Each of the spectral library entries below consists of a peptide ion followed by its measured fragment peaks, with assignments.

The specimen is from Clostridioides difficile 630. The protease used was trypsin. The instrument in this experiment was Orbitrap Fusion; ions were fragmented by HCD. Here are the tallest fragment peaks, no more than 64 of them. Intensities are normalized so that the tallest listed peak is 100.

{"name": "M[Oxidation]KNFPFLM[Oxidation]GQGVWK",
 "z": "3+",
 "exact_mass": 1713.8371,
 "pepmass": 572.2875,
 "mz": [146.096, 147.113, 159.092, 173.427, 173.446, 175.121, 176.107, 180.102, 187.144, 197.128, 217.135, 221.129, 232.141, 233.165, 240.134, 243.110, 245.128, 259.180, 303.178, 303.657, 333.193, 377.191, 379.205, 385.257, 450.246, 487.234, 489.283, 509.254, 515.330, 516.232, 518.266, 536.275, 537.247, 565.274, 615.305, 646.334, 664.367, 674.362, 695.312, 699.901, 700.393, 708.485, 731.900, 753.381, 757.402, 764.348, 781.367, 821.395, 821.940, 822.414, 822.933, 853.942, 858.376, 870.478, 871.468, 879.441, 879.949, 911.449, 911.952, 934.478, 936.489, 968.491, 974.407, 1158.528],
 "intensity": [24.72, 34.96, 24.98, 35.94, 100.00, 31.76, 55.47, 13.68, 96.88, 16.71, 14.25, 35.64, 63.57, 16.60, 12.45, 11.39, 16.16, 57.91, 54.25, 19.46, 55.52, 12.32, 11.16, 20.57, 56.54, 15.43, 21.69, 11.52, 13.77, 12.90, 11.19, 13.39, 43.19, 94.19, 12.42, 10.91, 21.94, 64.31, 17.90, 15.28, 19.90, 28.03, 15.69, 12.76, 53.76, 12.73, 28.56, 47.05, 10.72, 22.66, 10.86, 12.11, 22.89, 18.05, 11.02, 29.52, 42.63, 23.78, 50.39, 15.37, 16.30, 15.42, 20.41, 19.23],
 "label": ["", "y1", "Imm-W", "", "", "", "", "", "", "", "", "", "", "", "", "", "", "", "", "", "y2", "", "", "", "", "", "y4", "a4", "", "", "", "", "b4", "", "", "", "", "y6", "", "", "", "", "", "", "y7-CH4SO", "b6-NH3", "b6", "y7", "", "", "", "", "", "y8-CH4SO", "", "", "", "", "", "y8", "", "", "", ""]}
Confidence: 99%